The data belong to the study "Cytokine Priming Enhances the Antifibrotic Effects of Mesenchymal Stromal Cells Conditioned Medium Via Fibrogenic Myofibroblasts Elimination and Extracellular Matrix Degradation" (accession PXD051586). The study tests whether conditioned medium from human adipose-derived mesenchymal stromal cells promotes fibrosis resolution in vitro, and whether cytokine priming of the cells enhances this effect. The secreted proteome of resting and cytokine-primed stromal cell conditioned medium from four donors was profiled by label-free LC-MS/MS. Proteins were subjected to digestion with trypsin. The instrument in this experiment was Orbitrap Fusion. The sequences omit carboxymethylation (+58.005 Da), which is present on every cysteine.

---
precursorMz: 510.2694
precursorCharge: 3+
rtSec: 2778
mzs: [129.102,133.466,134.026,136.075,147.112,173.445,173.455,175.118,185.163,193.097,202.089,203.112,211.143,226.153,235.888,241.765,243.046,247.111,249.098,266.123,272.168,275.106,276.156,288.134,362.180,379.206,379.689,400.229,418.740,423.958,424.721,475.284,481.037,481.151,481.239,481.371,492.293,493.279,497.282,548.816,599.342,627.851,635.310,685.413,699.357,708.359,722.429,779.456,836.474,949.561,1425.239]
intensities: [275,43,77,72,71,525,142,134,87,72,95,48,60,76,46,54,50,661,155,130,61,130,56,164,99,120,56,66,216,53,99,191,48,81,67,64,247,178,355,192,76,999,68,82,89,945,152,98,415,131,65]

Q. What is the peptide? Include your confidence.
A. {"LCGTFLGGPKPPQR": "99%"}

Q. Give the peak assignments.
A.
  175.118 y1 +R
  400.229 y3 +PQ
  497.282 y4 +P
  722.429 y6 +PK
  779.456 y7 +G
  836.474 y8 +G
  418.740 y8²⁺
  949.561 y9 +L
  475.284 y9²⁺
  548.816 y10²⁺ +F
  599.342 y11²⁺ +T
  627.851 y12²⁺ +G
  708.359 y13²⁺ +C
  275.106 b2 +LC
  699.357 y13-H2O²⁺
  247.111 a2
  226.153 int PK

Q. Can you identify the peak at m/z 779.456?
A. Ion: y7. m/z: 779.456. Corresponds to the last 7 residues (GPKPPQR), charge 1+.

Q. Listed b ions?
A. b2.